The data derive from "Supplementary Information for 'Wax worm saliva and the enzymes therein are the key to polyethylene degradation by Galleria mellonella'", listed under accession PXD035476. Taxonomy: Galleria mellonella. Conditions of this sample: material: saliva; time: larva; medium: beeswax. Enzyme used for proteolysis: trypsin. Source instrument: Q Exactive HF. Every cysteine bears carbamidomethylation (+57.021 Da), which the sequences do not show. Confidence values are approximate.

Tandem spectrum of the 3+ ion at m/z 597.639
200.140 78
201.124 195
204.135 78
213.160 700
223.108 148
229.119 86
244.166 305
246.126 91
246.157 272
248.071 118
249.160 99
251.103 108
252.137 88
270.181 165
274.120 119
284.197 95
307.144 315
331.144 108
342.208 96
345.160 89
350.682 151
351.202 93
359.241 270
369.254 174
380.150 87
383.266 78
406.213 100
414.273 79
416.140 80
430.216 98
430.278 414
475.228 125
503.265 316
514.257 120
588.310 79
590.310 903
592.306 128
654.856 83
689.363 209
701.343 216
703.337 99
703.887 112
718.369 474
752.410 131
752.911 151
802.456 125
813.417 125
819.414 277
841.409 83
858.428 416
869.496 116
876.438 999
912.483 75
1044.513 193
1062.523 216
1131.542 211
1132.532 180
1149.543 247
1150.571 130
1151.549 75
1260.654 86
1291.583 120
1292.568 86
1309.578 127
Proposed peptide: IVVGICSWGTQCALAR
Posterior probability: 99%
PTMs: only the fixed ones | Chemical formula: C77H127N23O22S2 | Theoretical neutral mass: 1789.8967 Da | Matched intensity: 59% | Cleavages seen: 12 of 15 | Taxon: Galleria mellonella | Measured neutral mass: 1789.895 Da | Order taken from the database: I1-V2, V3-G4, A15-R16
Fragment annotation: 213.160 [b2] | 246.126 [IC-CO internal] | 246.157 [y2] | 248.071 [CS internal] | 270.181 [VGI internal] | 274.120 [IC internal] | 331.144 [GIC internal] | 345.160 [WGT internal] | 359.241 [y3] | 369.254 [b4] | 430.216 [VGIC internal] | 430.278 [y4] | 590.310 [y5] | 701.343 [y6-NH3] | 718.369 [y6] | 819.414 [y7] | 858.428 [y8-H2O] | 876.438 [y8] | 1044.513 [y9-H2O] | 1062.523 [y9] | 1131.542 [y10-H2O] | 1132.532 [y10-NH3] | 1149.543 [y10] | 1309.578 [y11]